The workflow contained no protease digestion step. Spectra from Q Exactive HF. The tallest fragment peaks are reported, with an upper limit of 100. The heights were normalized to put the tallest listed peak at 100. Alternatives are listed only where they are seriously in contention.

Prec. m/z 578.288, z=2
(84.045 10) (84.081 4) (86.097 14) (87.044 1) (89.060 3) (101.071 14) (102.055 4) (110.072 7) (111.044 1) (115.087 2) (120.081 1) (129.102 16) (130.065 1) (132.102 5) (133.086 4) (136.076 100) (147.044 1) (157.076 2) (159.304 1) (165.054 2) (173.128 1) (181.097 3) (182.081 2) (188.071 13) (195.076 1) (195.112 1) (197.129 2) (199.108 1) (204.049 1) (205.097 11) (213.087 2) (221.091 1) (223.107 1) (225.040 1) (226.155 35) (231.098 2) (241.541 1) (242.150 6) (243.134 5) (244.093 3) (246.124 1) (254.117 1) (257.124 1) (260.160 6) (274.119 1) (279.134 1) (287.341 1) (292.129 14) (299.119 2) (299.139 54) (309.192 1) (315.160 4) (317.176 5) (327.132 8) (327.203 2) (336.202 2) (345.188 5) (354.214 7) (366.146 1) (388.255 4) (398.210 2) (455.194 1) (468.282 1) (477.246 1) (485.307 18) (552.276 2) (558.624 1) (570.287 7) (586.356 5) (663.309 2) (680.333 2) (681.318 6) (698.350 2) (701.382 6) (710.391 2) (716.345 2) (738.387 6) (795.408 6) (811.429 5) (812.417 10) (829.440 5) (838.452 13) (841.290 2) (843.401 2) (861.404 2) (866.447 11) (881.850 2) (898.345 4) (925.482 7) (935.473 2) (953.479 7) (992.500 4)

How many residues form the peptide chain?
Its length is 9 residues.

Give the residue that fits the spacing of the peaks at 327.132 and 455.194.
The spacing comes out at 128.062. That corresponds to glutamine (Q), residue mass 128.059.

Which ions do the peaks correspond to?
132.102 -> y1+ | 260.160 -> y2+ | 388.255 -> y3+ | 485.307 -> y4+ | 586.356 -> y5+ | 701.382 -> y6+ | 829.440 -> y7+ | 992.500 -> y8+ | 327.132 -> b2+ | 455.194 -> b3+ | 242.150 -> y2-H2O+ | 243.134 -> y2-NH3+ | 468.282 -> y4-NH3+ | 811.429 -> y7-H2O+ | 812.417 -> y7-NH3+ | 299.139 -> a2+ | 181.097 -> internal TP-H2O | 199.108 -> internal TP | 226.155 -> internal PK | 244.093 -> internal QD | 309.192 -> internal TPK-H2O | 327.203 -> internal TPK | 354.214 -> internal PKQ | 84.045 -> imm(Q-NH3) | 84.081 -> imm(K-NH3) | 86.097 -> imm(L/I) | 101.071 -> imm(Q) | 136.076 -> imm(Y)

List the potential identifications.
#1 YYQDTPKQI (confidence 99%)
Likely also present: TSRPPAQGASW/2 at m/z 579.29, with 205.097 -> y1+ | 292.129 -> y2+ | 345.188 -> b3+ | 738.387 -> b7+ | 795.408 -> b8+ | 866.447 -> b9+ | 953.479 -> b10+